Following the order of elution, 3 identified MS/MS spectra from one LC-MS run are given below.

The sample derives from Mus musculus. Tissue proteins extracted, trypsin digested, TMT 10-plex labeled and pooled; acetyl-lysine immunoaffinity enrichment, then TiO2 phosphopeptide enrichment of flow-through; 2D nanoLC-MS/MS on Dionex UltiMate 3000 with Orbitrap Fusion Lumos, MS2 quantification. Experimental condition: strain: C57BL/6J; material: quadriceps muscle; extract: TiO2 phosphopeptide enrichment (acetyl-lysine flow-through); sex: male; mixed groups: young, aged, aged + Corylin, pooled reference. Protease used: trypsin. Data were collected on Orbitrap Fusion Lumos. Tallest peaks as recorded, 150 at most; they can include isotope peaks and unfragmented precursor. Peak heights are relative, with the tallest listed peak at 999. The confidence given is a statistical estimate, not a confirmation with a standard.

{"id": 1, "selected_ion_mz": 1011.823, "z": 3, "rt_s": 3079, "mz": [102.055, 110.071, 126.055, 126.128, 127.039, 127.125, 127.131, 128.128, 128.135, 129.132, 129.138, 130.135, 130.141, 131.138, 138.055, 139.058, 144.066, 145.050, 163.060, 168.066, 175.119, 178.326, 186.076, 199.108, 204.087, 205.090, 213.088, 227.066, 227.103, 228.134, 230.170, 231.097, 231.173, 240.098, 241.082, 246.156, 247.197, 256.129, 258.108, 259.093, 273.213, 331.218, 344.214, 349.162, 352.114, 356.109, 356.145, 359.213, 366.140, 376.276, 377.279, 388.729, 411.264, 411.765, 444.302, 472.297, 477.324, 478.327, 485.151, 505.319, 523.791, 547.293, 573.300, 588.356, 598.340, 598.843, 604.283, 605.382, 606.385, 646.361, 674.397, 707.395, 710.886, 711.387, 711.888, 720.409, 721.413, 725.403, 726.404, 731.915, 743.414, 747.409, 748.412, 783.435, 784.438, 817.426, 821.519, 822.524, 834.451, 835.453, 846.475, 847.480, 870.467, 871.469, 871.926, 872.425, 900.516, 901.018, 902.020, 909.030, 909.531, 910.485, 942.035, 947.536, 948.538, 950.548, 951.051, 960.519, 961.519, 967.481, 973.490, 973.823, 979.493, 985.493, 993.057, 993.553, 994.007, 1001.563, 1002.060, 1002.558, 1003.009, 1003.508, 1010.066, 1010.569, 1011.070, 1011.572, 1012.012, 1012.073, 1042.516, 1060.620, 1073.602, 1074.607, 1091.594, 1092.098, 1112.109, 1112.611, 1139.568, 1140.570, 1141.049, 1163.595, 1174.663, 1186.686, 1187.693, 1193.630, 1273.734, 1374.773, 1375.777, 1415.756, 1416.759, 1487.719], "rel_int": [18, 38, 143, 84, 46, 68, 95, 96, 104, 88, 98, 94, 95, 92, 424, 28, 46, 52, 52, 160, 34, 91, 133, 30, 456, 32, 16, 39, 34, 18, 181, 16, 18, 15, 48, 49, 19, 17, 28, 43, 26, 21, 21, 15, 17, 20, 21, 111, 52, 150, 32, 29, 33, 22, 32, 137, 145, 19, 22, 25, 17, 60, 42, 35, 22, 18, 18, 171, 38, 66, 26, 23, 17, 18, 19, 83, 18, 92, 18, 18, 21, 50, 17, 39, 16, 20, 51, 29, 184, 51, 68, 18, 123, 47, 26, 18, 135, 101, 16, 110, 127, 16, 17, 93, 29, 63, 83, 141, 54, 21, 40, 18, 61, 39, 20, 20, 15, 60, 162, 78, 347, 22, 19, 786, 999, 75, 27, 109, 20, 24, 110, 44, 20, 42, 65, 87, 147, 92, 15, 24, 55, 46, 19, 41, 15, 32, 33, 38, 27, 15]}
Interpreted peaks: 376.276 (y1), 477.324 (y2), 605.382 (y3), 720.409 (y4), 834.451 (y5), 947.536 (y6), 1060.620 (y7), 1174.663 (y8), 1374.773 (y10), 344.214 (b1), 588.356 (y3-NH3), 817.426 (y5-NH3), 138.055 (ox HexNAc fragment), 144.066 (ox HexNAc fragment), 168.066 (ox HexNAc-2H2O), 186.076 (ox HexNAc-H2O), 204.087 (ox HexNAc), 366.140 (ox HexHexNAc), 909.030 (Y0++), 1112.109 (Y2++), 230.170 (tag ion), 126.128 (reporter ion), 127.125 (reporter ion), 127.131 (reporter ion), 128.128 (reporter ion), 128.135 (reporter ion), 129.132 (reporter ion), 129.138 (reporter ion), 130.135 (reporter ion), 130.141 (reporter ion), 131.138 (reporter ion), 139.058 (ox HexNAc fragment isotope), 205.090 (ox HexNAc isotope), 231.173 (tag ion isotope), 377.279 (y1 isotope), 478.327 (y2 isotope), 606.385 (y3 isotope), 721.413 (y4 isotope), 835.453 (y5 isotope), 909.531 (Y0++ isotope), 948.538 (y6 isotope), 1112.611 (Y2++ isotope), 1375.777 (y10 isotope)
Candidate peptides:
* (tmt)-NVTVNILNDQTK(tmt) carrying about 1216 Da of N-glycan of unsettled composition, probability 90%
Measured neutral mass: 3032.447 Da

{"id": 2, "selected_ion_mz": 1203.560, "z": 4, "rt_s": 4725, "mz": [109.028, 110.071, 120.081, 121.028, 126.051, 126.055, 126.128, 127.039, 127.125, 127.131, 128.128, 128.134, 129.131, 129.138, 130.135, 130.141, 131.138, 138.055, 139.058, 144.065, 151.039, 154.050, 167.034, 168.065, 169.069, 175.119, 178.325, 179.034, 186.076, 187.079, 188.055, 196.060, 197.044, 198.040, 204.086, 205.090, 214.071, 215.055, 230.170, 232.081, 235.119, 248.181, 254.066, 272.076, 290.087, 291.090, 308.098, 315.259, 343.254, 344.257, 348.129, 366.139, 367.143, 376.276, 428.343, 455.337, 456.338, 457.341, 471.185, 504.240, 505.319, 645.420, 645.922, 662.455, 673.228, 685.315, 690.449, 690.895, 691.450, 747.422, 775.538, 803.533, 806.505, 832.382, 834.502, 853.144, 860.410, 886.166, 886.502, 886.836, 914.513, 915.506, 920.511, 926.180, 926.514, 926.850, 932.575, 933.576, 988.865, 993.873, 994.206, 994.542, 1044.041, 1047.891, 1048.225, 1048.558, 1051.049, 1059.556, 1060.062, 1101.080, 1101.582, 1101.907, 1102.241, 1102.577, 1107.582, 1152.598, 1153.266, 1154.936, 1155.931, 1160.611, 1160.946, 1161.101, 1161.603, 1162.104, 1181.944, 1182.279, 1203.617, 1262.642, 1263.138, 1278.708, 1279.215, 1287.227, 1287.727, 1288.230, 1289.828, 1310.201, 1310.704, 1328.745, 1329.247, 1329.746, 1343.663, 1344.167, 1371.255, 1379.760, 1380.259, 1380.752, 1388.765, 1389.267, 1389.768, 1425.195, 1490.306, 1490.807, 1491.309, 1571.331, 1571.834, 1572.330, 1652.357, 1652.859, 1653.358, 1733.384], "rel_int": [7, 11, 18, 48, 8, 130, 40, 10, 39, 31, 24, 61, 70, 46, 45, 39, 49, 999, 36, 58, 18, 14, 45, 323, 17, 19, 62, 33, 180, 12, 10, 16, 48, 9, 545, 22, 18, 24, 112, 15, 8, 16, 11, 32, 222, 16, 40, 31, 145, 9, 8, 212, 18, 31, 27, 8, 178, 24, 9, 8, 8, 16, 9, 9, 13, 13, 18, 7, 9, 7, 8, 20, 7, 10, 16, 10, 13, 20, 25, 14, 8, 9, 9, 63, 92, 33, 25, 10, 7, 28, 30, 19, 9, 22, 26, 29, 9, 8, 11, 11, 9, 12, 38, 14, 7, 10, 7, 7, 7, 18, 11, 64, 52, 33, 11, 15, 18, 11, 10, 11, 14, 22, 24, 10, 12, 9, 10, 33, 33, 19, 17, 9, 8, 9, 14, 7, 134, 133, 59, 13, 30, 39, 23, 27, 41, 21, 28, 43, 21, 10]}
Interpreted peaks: 175.119 (y1), 685.315 (y5), 343.254 (b1), 456.338 (b2), 690.449 (b4), 803.533 (b5), 932.575 (b6), 1289.828 (b7), 645.420 (b7++), 315.259 (a1), 428.343 (a2), 662.455 (a4), 775.538 (a5), 138.055 (ox HexNAc fragment), 144.065 (ox HexNAc fragment), 168.065 (ox HexNAc-2H2O), 186.076 (ox HexNAc-H2O), 204.086 (ox HexNAc), 290.087 (ox NeuGc-H2O), 308.098 (ox NeuGc), 366.139 (ox HexHexNAc), 926.180 (Y1+++), 993.873 (Y2+++), 1047.891 (Y3+++), 1287.227 (Y0++), 1388.765 (Y1++), 1490.306 (Y2++), 1571.331 (Y3++), 1652.357 (Y4++), 235.119 (int PH), 834.502 (int PHLEK(tmt)), 110.071 (imm H), 120.081 (imm F), 230.170 (tag ion), 126.128 (reporter ion), 127.125 (reporter ion), 127.131 (reporter ion), 128.128 (reporter ion), 128.134 (reporter ion), 129.131 (reporter ion), 129.138 (reporter ion), 130.135 (reporter ion), 130.141 (reporter ion), 131.138 (reporter ion), 139.058 (ox HexNAc fragment isotope), 169.069 (ox HexNAc-2H2O isotope), 187.079 (ox HexNAc-H2O isotope), 205.090 (ox HexNAc isotope), 291.090 (ox NeuGc-H2O isotope), 344.257 (b1 isotope), 367.143 (ox HexHexNAc isotope), 457.341 (b2 isotope), 645.922 (b7++ isotope), 691.450 (b4 isotope), 926.514 (Y1+++ isotope), 926.850 (Y1+++ 2nd isotope), 933.576 (b6 isotope), 994.206 (Y2+++ isotope), 994.542 (Y2+++ 2nd isotope), 1048.225 (Y3+++ isotope), 1048.558 (Y3+++ 2nd isotope), 1287.727 (Y0++ isotope), 1288.230 (Y0++ 2nd isotope), 1389.267 (Y1++ isotope), 1389.768 (Y1++ 2nd isotope), 1490.807 (Y2++ isotope), 1491.309 (Y2++ 2nd isotope), 1571.834 (Y3++ isotope), 1572.330 (Y3++ 2nd isotope), 1652.859 (Y4++ isotope), 1653.358 (Y4++ 2nd isotope)
Candidate peptides:
* (tmt)-LIPHLEK(tmt)PLQN(HexNAc4Hex5NeuGc2)FTLC(mmts)FR picked at isotope +1, probability 90%
Measured neutral mass: 4810.211 Da (M+1 peak)

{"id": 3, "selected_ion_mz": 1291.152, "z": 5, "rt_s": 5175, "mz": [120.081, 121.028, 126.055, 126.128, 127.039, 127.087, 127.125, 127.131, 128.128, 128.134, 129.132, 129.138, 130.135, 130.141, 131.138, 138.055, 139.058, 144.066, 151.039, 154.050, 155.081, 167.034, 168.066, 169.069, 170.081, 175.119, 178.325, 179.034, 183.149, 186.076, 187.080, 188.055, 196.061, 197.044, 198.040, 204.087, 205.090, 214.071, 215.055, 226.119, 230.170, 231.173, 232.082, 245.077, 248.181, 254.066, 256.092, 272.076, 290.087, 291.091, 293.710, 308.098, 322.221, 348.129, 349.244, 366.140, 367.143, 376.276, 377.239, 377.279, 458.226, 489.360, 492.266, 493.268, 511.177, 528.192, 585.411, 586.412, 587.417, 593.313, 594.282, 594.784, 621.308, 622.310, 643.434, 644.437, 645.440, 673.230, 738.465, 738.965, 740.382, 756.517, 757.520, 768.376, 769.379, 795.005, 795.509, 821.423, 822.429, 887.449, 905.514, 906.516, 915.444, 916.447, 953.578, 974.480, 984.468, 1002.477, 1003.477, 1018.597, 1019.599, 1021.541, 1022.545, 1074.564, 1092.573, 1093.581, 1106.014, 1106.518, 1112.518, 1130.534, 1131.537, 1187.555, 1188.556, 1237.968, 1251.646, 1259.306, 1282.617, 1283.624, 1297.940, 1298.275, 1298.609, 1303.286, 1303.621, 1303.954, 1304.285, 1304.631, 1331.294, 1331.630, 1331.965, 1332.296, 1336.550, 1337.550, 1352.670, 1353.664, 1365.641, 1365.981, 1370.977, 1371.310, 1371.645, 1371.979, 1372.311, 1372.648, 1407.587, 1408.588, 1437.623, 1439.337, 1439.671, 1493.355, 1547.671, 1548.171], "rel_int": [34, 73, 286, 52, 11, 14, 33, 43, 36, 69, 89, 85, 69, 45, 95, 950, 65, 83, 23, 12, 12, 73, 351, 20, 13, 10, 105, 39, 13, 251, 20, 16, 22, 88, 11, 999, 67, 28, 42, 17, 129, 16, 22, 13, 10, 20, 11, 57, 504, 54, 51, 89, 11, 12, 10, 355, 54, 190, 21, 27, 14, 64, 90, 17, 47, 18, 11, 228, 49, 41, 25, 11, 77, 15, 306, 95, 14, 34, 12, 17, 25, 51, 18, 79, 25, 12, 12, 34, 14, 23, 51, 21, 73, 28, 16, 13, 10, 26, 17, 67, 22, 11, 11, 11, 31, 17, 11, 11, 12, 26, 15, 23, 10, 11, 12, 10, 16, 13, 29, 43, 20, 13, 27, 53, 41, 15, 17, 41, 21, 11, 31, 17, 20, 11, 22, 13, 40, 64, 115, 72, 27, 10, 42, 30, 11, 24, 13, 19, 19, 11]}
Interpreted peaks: 376.276 (y1), 489.360 (y2), 586.412 (y3), 293.710 (y3++), 643.434 (y4), 322.221 (y4++), 756.517 (y5), 905.514 (y6), 1018.597 (y7), 1282.617 (y9), 1092.573 (y15++), 377.239 (b1), 492.266 (b2), 621.308 (b3), 768.376 (b4), 915.444 (b5), 1002.477 (b6), 1130.534 (b7), 1187.555 (b8), 1336.550 (b9), 1407.587 (b10), 1106.014 (b15++), 984.468 (b6-H2O), 1112.518 (b7-H2O), 349.244 (a1), 593.313 (a3), 740.382 (a4), 887.449 (a5), 974.480 (a6), 138.055 (ox HexNAc fragment), 144.066 (ox HexNAc fragment), 168.066 (ox HexNAc-2H2O), 186.076 (ox HexNAc-H2O), 204.087 (ox HexNAc), 290.087 (ox NeuGc-H2O), 308.098 (ox NeuGc), 366.140 (ox HexHexNAc), 528.192 (ox Hex2HexNAc), 1303.286 (Y0+++), 1370.977 (Y1+++), 127.087 (int PG-CO), 155.081 (int PG), 226.119 (int APG), 245.077 (int DE), 120.081 (imm F), 230.170 (tag ion), 126.128 (reporter ion), 127.125 (reporter ion), 127.131 (reporter ion), 128.128 (reporter ion), 128.134 (reporter ion), 129.132 (reporter ion), 129.138 (reporter ion), 130.135 (reporter ion), 130.141 (reporter ion), 131.138 (reporter ion), 139.058 (ox HexNAc fragment isotope), 169.069 (ox HexNAc-2H2O isotope), 187.080 (ox HexNAc-H2O isotope), 205.090 (ox HexNAc isotope), 231.173 (tag ion isotope), 291.091 (ox NeuGc-H2O isotope), 367.143 (ox HexHexNAc isotope), 377.279 (y1 isotope), 493.268 (b2 isotope), 587.417 (y3 isotope), 622.310 (b3 isotope), 644.437 (y4 isotope), 645.440 (y4 2nd isotope), 757.520 (y5 isotope), 769.379 (b4 isotope), 906.516 (y6 isotope), 916.447 (b5 isotope), 1003.477 (b6 isotope), 1019.599 (y7 isotope), 1106.518 (b15++ isotope), 1131.537 (b7 isotope), 1188.556 (b8 isotope), 1283.624 (y9 isotope), 1303.621 (Y0+++ isotope), 1303.954 (Y0+++ 2nd isotope), 1304.285 (Y0+++ 3rd isotope), 1337.550 (b9 isotope), 1371.310 (Y1+++ isotope), 1371.645 (Y1+++ 2nd isotope), 1371.979 (Y1+++ 3rd isotope), 1408.588 (b10 isotope)
Candidate peptides:
* (tmt)-FDEFFSQGC(mmts)APGYEK(tmt)N(HexNAc4Hex5NeuGc3)STLC(mmts)DLC(mmts)IGPLK(tmt), probability 90%
Measured neutral mass: 6450.724 Da